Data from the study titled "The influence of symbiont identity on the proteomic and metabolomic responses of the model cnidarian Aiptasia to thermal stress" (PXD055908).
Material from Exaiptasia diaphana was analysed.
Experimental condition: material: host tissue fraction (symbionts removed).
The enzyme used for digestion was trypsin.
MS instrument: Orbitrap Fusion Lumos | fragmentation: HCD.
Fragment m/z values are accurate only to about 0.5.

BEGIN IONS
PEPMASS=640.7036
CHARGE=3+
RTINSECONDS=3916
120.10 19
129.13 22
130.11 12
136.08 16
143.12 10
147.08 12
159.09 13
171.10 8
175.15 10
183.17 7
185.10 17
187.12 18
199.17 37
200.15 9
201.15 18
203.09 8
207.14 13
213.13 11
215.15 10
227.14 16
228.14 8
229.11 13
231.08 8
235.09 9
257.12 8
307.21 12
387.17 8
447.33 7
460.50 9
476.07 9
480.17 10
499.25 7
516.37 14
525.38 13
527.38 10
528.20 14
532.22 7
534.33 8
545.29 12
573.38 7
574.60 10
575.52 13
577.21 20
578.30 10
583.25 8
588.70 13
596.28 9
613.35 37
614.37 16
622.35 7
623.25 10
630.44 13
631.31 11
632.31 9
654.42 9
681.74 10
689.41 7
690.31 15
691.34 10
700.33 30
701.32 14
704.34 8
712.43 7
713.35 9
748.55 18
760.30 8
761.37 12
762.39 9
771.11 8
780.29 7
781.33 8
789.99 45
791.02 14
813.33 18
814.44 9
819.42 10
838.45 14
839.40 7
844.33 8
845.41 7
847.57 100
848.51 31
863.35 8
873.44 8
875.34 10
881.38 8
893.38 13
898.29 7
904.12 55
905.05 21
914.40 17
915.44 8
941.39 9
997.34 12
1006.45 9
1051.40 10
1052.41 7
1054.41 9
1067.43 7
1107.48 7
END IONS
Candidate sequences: {"ILDNRPPSITLSPEVIR": "very strong"}
Modifications: none
Formula: C85H146N24O26
Calculated mass: 1919.0840 Da
Error: +2.6 ppm
Backbone bonds with an ion: 11 of 16
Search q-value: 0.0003
Protein match: Uncharacterized protein (A0A913Y8P7)
Residues: 1548-1564
Neutral mass: 1919.089 Da
Fragment assignments: y1 175.15 | a2 199.17 | b2 227.14 | y3 387.17 | b8²⁺ 447.33 | y4-NH3 499.25 | y4 516.37 | y5-NH3 596.28 | y5 613.35 | y5 13C 614.37 | b12²⁺ 654.42 | y6 700.33 | y6 13C 701.32 | y14²⁺ 789.99 | y7 813.33 | y7 13C 814.44 | y15²⁺ 847.57 | b16²⁺ 873.44 | b8 893.38 | y16²⁺ 904.12 | y8 914.40 | y8 13C 915.44 | b9 1006.45 | b10 1107.48